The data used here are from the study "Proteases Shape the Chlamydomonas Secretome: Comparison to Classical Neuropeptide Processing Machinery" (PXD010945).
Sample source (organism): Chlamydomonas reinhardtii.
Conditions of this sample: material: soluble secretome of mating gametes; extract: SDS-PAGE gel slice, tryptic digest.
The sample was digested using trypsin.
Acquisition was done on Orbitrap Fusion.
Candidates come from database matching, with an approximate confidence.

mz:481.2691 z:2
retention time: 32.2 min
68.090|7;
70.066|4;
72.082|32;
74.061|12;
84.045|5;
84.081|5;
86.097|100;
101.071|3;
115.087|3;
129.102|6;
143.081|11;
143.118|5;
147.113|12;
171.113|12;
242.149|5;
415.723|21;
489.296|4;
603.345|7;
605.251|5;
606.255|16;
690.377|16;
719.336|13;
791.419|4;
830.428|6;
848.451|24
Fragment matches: immonium T (74.061) | immonium Q-NH3 (84.045) | immonium K-NH3 (84.081) | immonium L/I (86.097) | immonium Q (101.071) | y1-H2O (129.102) | a2 (143.118) | y1 (147.113) | b2 (171.113) | int QL (242.149) | y8-H2O 2+ (415.723) | y4 (489.296) | y5 (603.345) | y6 (690.377) | y7 (791.419) | y8-H2O (830.428) | y8 (848.451)
Leading candidate: LGTSNTQLK (0.99)
Modifications: none; Calculated monoisotopic mass: 960.5240 Da; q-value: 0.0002; Protein: S1 motif domain-containing protein (CHLRE_03g148950v5, A8J2S3); Residues: 327-335; Residues whose order the peaks leave open: T6-L8